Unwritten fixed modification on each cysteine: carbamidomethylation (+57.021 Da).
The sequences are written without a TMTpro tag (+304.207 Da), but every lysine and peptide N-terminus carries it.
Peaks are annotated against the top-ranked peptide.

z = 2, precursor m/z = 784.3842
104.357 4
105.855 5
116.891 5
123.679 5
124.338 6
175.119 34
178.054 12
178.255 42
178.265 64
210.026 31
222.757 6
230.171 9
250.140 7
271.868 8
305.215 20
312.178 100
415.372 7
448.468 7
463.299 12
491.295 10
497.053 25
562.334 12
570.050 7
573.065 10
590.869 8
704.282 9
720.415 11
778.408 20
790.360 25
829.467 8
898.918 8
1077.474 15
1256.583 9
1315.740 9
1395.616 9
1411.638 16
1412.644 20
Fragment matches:
y1 +R	175.119
y2 +H	312.178
y6	790.360
y9 +ASE	1077.474
b1 +W	491.295
b2 +A	562.334
b4 +SE	778.408
b8	1256.583
a1	463.299
whole tag	305.215
Best hit: WASEPEHDHR (confident)
PTMs: only the fixed ones
Formula: C62[13C]7H99N19[15N]2O21
Mass error: +2.5 ppm
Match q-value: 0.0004

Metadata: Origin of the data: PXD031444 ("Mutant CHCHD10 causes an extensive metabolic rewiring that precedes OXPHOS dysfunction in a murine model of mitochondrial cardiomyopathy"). The material is from Mus musculus. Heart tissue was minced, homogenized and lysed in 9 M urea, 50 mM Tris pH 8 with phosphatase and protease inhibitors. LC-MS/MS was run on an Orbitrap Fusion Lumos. The sample: material: heart. Proteolysis was carried out with trypsin. How were the spectra acquired? On Orbitrap Fusion Lumos, using HCD.